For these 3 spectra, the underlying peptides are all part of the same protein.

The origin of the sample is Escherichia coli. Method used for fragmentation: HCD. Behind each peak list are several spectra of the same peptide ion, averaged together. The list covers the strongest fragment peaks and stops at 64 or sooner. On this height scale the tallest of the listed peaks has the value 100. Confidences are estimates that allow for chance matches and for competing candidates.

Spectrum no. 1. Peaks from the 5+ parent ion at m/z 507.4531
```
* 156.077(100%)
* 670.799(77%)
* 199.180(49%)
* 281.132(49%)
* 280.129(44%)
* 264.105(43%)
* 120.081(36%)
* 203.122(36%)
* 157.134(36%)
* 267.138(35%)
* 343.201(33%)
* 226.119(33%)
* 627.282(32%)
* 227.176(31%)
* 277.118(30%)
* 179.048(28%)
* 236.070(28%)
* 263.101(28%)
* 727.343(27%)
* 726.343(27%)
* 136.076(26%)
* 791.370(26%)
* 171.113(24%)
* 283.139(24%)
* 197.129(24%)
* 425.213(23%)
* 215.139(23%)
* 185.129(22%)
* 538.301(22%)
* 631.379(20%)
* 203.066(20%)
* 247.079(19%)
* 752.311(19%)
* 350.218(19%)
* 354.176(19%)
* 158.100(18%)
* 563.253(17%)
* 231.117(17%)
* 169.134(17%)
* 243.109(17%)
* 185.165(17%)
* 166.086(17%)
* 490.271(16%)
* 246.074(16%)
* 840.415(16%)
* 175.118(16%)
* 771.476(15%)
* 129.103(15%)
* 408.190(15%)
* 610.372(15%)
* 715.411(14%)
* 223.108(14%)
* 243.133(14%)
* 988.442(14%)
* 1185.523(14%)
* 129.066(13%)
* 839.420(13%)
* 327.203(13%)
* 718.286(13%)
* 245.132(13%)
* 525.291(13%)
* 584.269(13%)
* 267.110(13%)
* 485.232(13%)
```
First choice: SDVPQGAAILGAISGAHHVHQMAEH
Est. probability: 0.99
Ion assignments:
156.077 y1
203.066 b2
267.110 y2-18
283.139 int. PQG
354.176 int. PQGA
425.213 int. PQGAA
485.232 y13^3+
538.301 int. PQGAAI
563.253 y9^2+
584.269 b6
627.282 y11^2+
670.799 y12^2+
726.343 b8
727.343 y13^2+
752.311 y6
791.370 y15^2+
839.420 b9
988.442 y8

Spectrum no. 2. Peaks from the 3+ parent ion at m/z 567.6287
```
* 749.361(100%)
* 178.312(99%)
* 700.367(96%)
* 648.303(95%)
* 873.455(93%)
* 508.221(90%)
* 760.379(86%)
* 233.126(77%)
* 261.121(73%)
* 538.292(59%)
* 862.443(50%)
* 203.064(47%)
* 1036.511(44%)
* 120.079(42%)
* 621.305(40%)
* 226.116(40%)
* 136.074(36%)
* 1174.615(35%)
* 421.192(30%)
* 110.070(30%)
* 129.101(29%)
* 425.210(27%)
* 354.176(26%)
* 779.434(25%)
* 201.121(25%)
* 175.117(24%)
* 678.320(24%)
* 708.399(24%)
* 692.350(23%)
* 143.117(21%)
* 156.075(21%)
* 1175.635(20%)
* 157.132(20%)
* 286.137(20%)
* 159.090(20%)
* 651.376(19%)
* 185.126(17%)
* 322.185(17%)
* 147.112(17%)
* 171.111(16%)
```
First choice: SDVPQGAAILGAISGAHH
Est. probability: 0.99
Ion assignments:
110.070 imm H
156.075 y1
203.064 b2
354.176 int. PQGA
421.192 y4
425.210 int. PQGAA
508.221 y5
538.292 int. PQGAAI
621.305 y6
700.367 y15^2+
749.361 y8
862.443 y9
1174.615 y13
1175.635 b13-18

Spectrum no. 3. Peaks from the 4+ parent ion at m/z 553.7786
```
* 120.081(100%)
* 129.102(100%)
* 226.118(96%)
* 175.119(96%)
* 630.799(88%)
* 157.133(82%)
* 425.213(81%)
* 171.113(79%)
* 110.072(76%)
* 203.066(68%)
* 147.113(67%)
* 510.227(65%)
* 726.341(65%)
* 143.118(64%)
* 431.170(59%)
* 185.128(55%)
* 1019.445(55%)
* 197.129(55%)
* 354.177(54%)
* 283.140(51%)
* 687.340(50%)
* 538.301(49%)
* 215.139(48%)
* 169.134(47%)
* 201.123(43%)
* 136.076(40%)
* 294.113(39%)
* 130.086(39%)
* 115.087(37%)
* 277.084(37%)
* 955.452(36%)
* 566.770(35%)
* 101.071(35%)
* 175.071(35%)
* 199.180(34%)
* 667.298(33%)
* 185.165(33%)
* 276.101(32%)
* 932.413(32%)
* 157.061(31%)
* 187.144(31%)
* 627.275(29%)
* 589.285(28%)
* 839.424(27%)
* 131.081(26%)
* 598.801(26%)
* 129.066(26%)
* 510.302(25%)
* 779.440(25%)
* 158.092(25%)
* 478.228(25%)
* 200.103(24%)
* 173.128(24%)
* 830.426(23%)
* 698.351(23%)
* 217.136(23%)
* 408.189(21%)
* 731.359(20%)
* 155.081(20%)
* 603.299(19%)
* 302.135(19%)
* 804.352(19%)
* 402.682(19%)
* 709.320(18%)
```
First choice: SDVPQGAAILGAISGAHHVHQM(+15.99)
Est. probability: 0.99
Ion assignments:
101.071 imm Q
110.072 imm H
175.071 a2
200.103 int. GAA
203.066 b2
276.101 y2-18
277.084 y2-17
283.140 int. PQG
294.113 y2
302.135 b3
354.177 int. PQGA
402.682 y6^2+
425.213 int. PQGAA
431.170 y3
478.228 y9-64^2+
510.227 y9^2+
538.301 int. PQGAAI
566.770 y10^2+
598.801 y12-64^2+
603.299 y5-64
630.799 y12^2+
667.298 y5
687.340 y13^2+
698.351 a8
709.320 b8-17
726.341 b8
804.352 y6
839.424 b9
932.413 y8
955.452 y9-64
1019.445 y9

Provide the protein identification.
Fructose-bisphosphate aldolase class 2 (fbaA, P0AB71).

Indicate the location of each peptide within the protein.
SDVPQGAAILGAISGAHH (76-93), SDVPQGAAILGAISGAHHVHQM (76-97), SDVPQGAAILGAISGAHHVHQMAEH (76-100).

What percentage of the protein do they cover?
25 of 359 residues; coverage 7%.